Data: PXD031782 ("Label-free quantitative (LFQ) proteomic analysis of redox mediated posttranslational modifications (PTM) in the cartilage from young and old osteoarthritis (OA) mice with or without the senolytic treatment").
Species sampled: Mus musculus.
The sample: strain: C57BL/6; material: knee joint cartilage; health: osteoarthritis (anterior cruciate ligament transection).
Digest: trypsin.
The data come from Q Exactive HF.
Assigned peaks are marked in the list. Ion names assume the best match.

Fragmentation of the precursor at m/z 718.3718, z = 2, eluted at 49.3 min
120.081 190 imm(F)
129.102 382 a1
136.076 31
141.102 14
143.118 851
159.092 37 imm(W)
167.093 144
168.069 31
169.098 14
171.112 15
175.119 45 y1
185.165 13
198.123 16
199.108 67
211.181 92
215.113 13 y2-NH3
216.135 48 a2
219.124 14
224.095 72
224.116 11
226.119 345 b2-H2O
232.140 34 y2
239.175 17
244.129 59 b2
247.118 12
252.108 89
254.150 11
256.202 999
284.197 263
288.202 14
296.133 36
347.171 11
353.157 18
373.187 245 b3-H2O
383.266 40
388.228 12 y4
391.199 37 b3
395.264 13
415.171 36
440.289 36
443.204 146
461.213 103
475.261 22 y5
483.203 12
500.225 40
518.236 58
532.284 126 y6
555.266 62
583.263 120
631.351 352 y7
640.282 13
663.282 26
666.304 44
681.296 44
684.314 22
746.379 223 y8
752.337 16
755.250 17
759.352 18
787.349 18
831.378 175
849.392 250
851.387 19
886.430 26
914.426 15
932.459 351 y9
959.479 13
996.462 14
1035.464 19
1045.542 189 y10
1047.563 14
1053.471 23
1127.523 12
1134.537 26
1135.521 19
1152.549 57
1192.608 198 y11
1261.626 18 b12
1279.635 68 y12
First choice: [Carbamidomethyl]-VSFLWDVGSGVGR (confidence 0.85); anything else (confidence 0.15)
Precursor error: +2.4 ppm | Explained intensity: 40% | Neutral mass: 1434.729 Da | Order taken from the database: G10-V11